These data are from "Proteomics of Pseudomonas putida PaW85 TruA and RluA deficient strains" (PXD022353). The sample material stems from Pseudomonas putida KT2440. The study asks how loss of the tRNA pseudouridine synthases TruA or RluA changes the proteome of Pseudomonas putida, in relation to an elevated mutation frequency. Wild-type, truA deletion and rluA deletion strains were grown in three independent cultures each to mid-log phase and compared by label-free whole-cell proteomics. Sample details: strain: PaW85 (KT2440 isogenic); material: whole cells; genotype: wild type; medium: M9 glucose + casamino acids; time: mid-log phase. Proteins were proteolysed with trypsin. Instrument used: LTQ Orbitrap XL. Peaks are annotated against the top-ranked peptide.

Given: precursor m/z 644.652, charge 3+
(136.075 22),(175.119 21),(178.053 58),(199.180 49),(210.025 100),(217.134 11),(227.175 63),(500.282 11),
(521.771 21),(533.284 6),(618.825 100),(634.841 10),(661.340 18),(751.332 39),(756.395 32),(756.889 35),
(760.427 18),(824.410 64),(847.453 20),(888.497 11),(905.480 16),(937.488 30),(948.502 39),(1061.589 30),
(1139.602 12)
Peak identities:
- 136.075: Imm-Y
- 175.119: y1+
- 533.284: y4+
- 661.340: y5+
- 751.332: b7+
- 824.410: y6+
- 937.488: y7+
Potential peptides:
1. IGHGEEQPFIYQVQMR | about even, 45%
2. IGHGEEQPFLYQVQMR | about even, 45%
Observed mass: 1930.934 Da